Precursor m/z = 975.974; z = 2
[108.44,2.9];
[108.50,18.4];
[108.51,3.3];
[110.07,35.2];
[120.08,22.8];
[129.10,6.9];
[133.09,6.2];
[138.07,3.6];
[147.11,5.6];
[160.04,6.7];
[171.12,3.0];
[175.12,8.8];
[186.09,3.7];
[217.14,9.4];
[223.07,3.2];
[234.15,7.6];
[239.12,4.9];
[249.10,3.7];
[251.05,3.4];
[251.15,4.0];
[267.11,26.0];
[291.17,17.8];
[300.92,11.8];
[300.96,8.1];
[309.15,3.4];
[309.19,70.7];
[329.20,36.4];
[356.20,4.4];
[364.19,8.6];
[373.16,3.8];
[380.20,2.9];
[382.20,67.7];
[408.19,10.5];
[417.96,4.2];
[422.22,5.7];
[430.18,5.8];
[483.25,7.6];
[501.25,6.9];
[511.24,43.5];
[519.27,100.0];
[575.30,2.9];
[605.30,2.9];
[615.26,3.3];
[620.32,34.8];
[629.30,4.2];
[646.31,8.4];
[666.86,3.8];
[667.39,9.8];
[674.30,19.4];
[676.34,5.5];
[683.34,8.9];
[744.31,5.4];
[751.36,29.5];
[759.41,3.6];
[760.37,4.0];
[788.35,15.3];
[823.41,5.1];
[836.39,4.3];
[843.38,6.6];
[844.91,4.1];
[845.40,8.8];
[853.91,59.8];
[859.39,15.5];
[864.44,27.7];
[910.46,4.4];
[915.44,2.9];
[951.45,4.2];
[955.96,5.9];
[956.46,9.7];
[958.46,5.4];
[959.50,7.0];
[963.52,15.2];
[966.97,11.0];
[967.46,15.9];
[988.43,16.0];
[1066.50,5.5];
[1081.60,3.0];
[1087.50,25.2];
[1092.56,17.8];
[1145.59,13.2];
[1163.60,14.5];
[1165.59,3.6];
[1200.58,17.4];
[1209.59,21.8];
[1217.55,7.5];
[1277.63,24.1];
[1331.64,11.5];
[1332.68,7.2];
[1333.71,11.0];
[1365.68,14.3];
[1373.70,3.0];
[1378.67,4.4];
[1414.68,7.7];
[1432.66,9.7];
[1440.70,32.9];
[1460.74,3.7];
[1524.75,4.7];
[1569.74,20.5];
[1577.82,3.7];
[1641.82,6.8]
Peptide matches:
  MLHEYNAEVIMTPMGSK | high, 99%
PTMs: none
Molecular formula: C84H135N21O26S3
Theoretical neutral mass: 1949.9049 Da
Backbone bonds with an ion: 16 of 16
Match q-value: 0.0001
Protein match: Peptide chain release factor 3 (prfC, A0A2R7ZZD4)
Protein's organism: Carnobacterium divergens
Measured neutral mass: 1949.933 Da
Residues whose order the peaks leave open: none
Ion assignments: 110.07 (imm(H)), 129.10 (y1-H2O), 147.11 (y1), 186.09 (NA internal), 217.14 (a2), 234.15 (y2), 239.12 (HE-CO internal), 249.10 (HE-H2O internal), 251.15 (LH internal), 267.11 (HE internal), 291.17 (y3), 364.19 (b3-H2O), 373.16 (PMGS internal), 380.20 (LHE internal), 382.20 (b3), 422.22 (y4), 430.18 (HEY internal), 483.25 (a4), 501.25 (y5-H2O), 511.24 (b4), 519.27 (y5), 620.32 (y6), 646.31 (a5), 674.30 (b5), 751.36 (y7), 788.35 (b6), 844.91 (y15-H2O++), 845.40 (y15-NH3++), 853.91 (y15++), 859.39 (b7), 864.44 (y8), 910.46 (y16++), 963.52 (y9), 966.97 (parent-H2O++), 967.46 (parent-NH3++), 988.43 (b8), 1087.50 (b9), 1092.56 (y10), 1145.59 (y11-H2O), 1163.60 (y11), 1200.58 (b10), 1277.63 (y12), 1331.64 (b11), 1414.68 (b12-H2O), 1432.66 (b12), 1440.70 (y13), 1569.74 (y14)

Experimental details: Sample conditions: material: bacterial cells; medium: meat simulation medium; time: exponential growth phase. Protease: trypsin. Which instrument and fragmentation? Q Exactive HF-X and HCD.